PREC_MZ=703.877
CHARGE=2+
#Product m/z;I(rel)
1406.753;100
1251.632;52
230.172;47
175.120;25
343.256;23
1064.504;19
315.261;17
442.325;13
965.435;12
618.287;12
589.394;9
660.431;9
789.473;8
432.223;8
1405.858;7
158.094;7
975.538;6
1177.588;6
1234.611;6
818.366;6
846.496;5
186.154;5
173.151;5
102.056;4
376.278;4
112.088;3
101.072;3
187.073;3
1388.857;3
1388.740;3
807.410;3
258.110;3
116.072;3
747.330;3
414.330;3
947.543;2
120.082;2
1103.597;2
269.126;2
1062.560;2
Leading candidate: (tmt)-IVFAEGEQER
How sure: high, 99%
Modifications: a TMT 6/10/11-plex tag on the N-terminus; Chemical formula: C59[13C]4H100N15[15N]O20; Cleavages seen: 9 of 9; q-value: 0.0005; Taxon: Cupriavidus necator
Annotation: 175.120 y1; 432.223 y3; 618.287 y5; 747.330 y6; 818.366 y7; 965.435 y8; 1064.504 y9; 343.256 b1; 442.325 b2; 589.394 b3; 660.431 b4; 789.473 b5; 846.496 b6; 975.538 b7; 1103.597 b8; 158.094 y1-NH3; 315.261 a1; 414.330 a2; 947.543 a7; 1406.753 precursor; 187.073 internal-EG; 258.110 internal-EQ; 101.072 imm. Q; 102.056 imm. E; 112.088 imm. R-NH3; 120.082 imm. F; 230.172 tag ion

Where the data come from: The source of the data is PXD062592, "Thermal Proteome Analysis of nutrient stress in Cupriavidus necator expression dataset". The sample was taken from Cupriavidus necator H16. Recorded for this sample: strain: H16; material: cells. The protease used was trypsin. The instrument used was Q Exactive. Fragment m/z values are singly charged equivalents where a charge could be assigned, and as recorded otherwise.